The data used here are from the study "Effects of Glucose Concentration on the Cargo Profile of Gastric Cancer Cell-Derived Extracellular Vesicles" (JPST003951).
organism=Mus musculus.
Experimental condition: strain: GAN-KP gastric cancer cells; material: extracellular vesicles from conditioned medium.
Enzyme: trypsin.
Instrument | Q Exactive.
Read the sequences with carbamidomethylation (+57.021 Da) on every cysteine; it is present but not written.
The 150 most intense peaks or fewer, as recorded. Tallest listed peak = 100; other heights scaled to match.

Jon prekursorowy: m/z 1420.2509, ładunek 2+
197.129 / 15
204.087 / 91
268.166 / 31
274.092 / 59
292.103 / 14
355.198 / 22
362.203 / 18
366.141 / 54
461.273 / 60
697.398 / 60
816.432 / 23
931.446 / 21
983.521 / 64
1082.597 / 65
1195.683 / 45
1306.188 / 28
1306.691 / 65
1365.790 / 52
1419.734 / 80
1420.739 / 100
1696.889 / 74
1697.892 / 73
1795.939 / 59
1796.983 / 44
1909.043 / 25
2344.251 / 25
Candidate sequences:
  EVPVASGSGFIVSEDGLIVTNAHVVTNK	strong, 90%
Formula: C125H203N33O42; Theoretical neutral mass: 2838.4763 Da; Precursor error: +3.8 ppm; Bond coverage: 11 of 27; Organism: Mus musculus
Peaks accounted for: y(3) 362.203, y(4) 461.273, y(6) 697.398, y(9) 983.521, y(10) 1082.597, y(11) 1195.683, y(13) 1365.790, y(16) 1696.889, y(17) 1795.939, y(18) 1909.043, y(26)++ 1306.188, b(10) 931.446, int VP 197.129, int PVA 268.166, int PVAS 355.198, y(26)++ M+1 1306.691, y(16) M+1 1697.892